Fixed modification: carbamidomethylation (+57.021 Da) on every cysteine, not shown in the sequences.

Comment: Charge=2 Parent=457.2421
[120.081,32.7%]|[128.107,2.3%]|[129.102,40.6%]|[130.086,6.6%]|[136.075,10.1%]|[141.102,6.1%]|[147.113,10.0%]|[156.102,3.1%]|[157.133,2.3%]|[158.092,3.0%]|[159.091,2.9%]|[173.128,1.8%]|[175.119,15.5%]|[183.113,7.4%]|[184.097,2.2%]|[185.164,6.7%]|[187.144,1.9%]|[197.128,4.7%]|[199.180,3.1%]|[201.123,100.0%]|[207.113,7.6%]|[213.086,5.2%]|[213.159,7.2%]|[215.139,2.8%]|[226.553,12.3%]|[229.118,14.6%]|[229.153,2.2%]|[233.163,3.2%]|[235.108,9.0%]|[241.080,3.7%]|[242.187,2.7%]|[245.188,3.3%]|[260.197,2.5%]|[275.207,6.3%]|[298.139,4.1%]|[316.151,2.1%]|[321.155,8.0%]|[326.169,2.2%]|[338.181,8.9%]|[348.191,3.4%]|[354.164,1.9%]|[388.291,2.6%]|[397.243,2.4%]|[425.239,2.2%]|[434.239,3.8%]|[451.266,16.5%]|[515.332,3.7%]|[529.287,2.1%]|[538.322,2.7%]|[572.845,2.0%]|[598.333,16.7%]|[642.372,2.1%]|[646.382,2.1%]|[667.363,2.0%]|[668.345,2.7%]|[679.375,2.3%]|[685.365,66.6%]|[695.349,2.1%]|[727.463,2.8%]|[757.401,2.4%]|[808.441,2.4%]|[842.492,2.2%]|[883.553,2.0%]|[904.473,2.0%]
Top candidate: DLSFLYR (confidence 99%)
PTMs: none
Error: -1.0 ppm
Bonds covered: 5 of 6
Protein's organism: Fervidobacterium pennivorans
Neutral mass: 912.470 Da
Termini: one end was not made by the enzyme
Residues the ladder does not order: D1-L2
Peak assignments: y(1) = 175.119 | y(2) = 338.181 | y(3) = 451.266 | y(4) = 598.333 | y(5) = 685.365 | b(2) = 229.118 | b(3) = 316.151 | y(1)-NH3 = 158.092 | y(2)-NH3 = 321.155 | y(3)-NH3 = 434.239 | y(5)-NH3 = 668.345 | b(3)-H2O = 298.139 | a(2) = 201.123 | internal SF-CO = 207.113 | internal SF = 235.108 | internal LSF = 348.191 | Imm-F = 120.081 | Imm-Y = 136.075

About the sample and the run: Species sampled: Fervidobacterium pennivorans DSM 9078. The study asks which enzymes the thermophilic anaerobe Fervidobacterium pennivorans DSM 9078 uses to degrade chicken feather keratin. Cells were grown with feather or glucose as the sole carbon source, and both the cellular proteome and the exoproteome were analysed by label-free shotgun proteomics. Experimental condition: strain: DSM 9078; genome: CP003260. Protein digestion was performed with trypsin. Mass spectrometer used: Orbitrap Exploris 480.